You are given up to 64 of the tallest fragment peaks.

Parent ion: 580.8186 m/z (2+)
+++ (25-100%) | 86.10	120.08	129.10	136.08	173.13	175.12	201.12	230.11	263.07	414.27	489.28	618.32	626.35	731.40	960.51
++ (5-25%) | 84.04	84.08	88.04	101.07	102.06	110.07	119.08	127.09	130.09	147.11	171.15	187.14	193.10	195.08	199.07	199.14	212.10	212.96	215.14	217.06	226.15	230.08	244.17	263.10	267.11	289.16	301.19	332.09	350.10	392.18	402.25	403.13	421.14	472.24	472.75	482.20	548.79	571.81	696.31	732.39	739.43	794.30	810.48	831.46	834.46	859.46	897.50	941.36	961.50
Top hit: SITQLESLNR
P(correct): 99%
Monoisotopic mass: 1159.6197 Da; Mass error: +2.5 ppm; Cleavages seen: 8 of 9; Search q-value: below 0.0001; Protein's organism: Bos taurus; Precursor neutral mass: 1159.623 Da; Order not fixed by the main ion series: S1-I2
Assignments: [(84.04, "E-H2O immonium"), (86.10, "L/I immonium"), (101.07, "Q immonium"), (102.06, "E immonium"), (173.13, "a2"), (175.12, "y1"), (201.12, "b2"), (289.16, "y2"), (402.25, "y3"), (472.24, "int TQLE"), (489.28, "y4"), (571.81, "parent-H2O++"), (618.32, "y5"), (731.40, "y6"), (859.46, "y7"), (960.51, "y8")]

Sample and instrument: Organism of origin: Bos taurus. Recorded for this sample: strain: German Holstein; material: kidney cortex and medulla; medium: total mixed ration, 15% crude protein. The enzyme used for digestion was trypsin. Analysis was carried out on Q Exactive HF.